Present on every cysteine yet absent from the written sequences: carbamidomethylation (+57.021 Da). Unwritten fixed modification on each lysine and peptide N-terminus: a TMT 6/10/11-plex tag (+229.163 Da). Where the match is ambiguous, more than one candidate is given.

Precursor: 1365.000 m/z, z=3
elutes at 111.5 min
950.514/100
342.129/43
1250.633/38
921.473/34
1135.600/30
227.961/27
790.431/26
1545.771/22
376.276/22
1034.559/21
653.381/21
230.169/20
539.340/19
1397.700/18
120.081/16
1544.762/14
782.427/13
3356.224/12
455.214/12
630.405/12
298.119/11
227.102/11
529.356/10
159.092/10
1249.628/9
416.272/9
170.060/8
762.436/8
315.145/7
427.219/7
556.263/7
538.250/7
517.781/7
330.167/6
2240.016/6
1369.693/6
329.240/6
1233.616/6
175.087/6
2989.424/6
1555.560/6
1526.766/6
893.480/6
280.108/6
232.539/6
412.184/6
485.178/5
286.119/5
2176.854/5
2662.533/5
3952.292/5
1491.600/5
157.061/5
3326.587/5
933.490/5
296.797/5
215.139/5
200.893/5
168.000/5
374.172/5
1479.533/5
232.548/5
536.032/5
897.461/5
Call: VSLTCMITDFFPEDITVEW(+15.99)QWNGQPAENYK
Match probability: 55%
Other candidates: VSLTCMITDFFPEDITVEWQW(+15.99)NGQPAENYK 35%; VSLTCMITDFFP(+15.99)EDITVEWQWNGQPAENYK 5%
Precursor neutral mass: 4091.978 Da
Annotation, taking the likeliest candidate:
- y6, 950.514
- int PED, 342.129
- b9, 1250.633
- b6, 921.473
- b8, 1135.600
- b5, 790.431
- y11-H2O, 1545.771
- y1, 376.276
- b7, 1034.559
- y3, 653.381
- tag ion, 230.169
- y2, 539.340
- b10, 1397.700
- immonium F, 120.081
- b11, 1544.762
- y4, 782.427
- int PEDI, 455.214
- b4, 630.405
- int PE, 227.102
- b3, 529.356
- immonium W, 159.092
- y9, 1249.628
- b2, 416.272
- a5, 762.436
- int QW, 315.145
- int PEDIT, 556.263
- int ITD, 330.167
- b1, 329.240
- b11-H2O, 1526.766
- a6, 893.480
- int PAEN, 412.184
- y6-NH3, 933.490
- int LT, 215.139
- int FPE, 374.172

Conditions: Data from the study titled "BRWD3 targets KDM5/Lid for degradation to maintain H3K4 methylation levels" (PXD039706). Source organism: Drosophila melanogaster. Sample conditions: material: embryos; time: 18-24 h after egg laying; extract: anti-HA immunoprecipitation; mixed conditions: BRWD3-HA IP and Oregon-R control IP, 3 replicates each. Digestion protease: trypsin. The mass spectrometer used was Orbitrap Fusion, with HCD as the fragmentation method.